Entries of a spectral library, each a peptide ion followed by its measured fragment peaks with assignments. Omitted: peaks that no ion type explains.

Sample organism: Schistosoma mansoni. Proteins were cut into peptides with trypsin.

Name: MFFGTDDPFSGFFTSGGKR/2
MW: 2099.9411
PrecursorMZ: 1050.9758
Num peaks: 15
159.077 17 int. GT
175.119 111 y1
251.121 199 a2
279.116 137 b2
417.258 26 y4
504.288 31 y5
605.338 30 y6
752.403 99 y7
956.491 132 y9
1043.527 233 y10
1190.593 34 y11
1269.645 31 y12-H2O
1287.651 999 y12
1402.681 87 y13
1675.778 48 y16
Reliability: almost certain, 99%

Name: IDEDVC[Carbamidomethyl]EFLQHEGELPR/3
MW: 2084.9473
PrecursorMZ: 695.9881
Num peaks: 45
158.092 15 y1-NH3
175.119 107 y1
187.108 50 int. DV-CO
201.124 256 a2
215.103 19 int. DV
217.082 94 int. DE-CO
227.066 41 int. DE-H2O
229.119 331 b2
233.165 22 int. FL-CO
242.151 15 int. LQ
245.077 247 int. DE
255.145 83 y2-NH3
260.107 47 int. VC[Carbamidomethyl]
261.160 17 int. FL
262.086 48 int. C[Carbamidomethyl]E-CO
272.172 208 y2
290.081 209 int. C[Carbamidomethyl]E
326.134 22 int. EDV-H2O
342.093 62 int. DED-H2O
344.146 41 int. EDV
358.162 27 b3
360.104 329 int. DED
385.256 180 y3
389.152 20 int. VC[Carbamidomethyl]E
389.219 14 int. FLQ
437.149 257 int. C[Carbamidomethyl]EF
459.173 55 int. DEDV
473.189 65 b4
504.177 50 int. EDVC[Carbamidomethyl]
514.298 23 y4
550.234 25 int. C[Carbamidomethyl]EFL
571.320 432 y5
613.327 21 y10 2+
682.353 51 y6-H2O
700.363 412 y6
837.422 999 y7
947.468 68 y8-H2O
948.453 123 y8-NH3
965.482 634 y8
1061.541 17 y9-NH3
1078.565 568 y9
1225.632 444 y10
1336.657 23 y11-H2O
1354.677 264 y11
1514.703 259 y12
Reliability: almost certain, 99%